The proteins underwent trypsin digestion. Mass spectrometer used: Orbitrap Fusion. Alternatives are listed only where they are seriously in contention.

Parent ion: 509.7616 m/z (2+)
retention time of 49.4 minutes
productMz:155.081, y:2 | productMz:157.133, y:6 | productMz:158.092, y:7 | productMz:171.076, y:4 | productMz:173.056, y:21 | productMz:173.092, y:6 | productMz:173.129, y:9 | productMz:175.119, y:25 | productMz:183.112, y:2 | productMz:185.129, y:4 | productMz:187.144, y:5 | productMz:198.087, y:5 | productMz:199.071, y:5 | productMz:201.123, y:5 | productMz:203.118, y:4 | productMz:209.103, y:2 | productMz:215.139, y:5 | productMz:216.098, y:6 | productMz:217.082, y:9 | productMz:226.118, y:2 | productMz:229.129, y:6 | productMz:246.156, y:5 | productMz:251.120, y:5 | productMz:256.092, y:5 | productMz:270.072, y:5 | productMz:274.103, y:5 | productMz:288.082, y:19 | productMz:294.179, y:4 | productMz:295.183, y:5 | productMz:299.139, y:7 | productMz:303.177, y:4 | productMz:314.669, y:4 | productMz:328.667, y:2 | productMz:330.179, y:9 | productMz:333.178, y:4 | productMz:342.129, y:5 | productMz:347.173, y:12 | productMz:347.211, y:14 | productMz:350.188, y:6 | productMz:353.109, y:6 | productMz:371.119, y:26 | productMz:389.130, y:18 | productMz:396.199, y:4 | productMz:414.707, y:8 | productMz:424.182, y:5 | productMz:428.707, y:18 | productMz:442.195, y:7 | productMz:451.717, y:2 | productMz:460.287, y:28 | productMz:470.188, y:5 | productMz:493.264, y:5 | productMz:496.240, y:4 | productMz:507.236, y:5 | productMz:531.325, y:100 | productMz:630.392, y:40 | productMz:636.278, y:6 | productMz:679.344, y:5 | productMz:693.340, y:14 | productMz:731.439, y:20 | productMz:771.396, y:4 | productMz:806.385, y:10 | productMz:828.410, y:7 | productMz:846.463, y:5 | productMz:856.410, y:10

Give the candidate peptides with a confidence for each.
DGDTVAITAR (almost certain)

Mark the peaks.
y5: 531.33
y6: 630.39
y4: 460.29
b4-H2O: 371.12
y1: 175.12
b2: 173.06
y7: 731.44
b3: 288.08
b4: 389.13
int. DT: 217.08
y3-NH3: 330.18
int. TV-CO: 173.13
y1-NH3: 158.09
int. TA: 173.09
int. AI-CO: 157.13
y2-NH3: 229.13
int. TV: 201.12
y2: 246.16
int. DT-H2O: 199.07
b3-H2O: 270.07
b5-H2O: 470.19
int. IT: 215.14
int. GDT: 274.10
int. GDT-H2O: 256.09
y8: 846.46
int. IT-CO: 187.14
int. AI: 185.13
int. TV-H2O: 183.11
int. TA-H2O: 155.08

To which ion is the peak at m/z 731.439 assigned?
The ion at m/z 731.439 is y7, corresponding to the last 7 residues (TVAITAR), charge 1+.

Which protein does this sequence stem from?
Chaperone protein ClpB (clpB, Q5LND5, Ruegeria pomeroyi), residues 839 to 848.

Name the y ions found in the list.
y1, y2, y4, y5, y6, y7 and y8.

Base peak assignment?
m/z 531.325: y5, the last 5 residues (AITAR), charge 1+.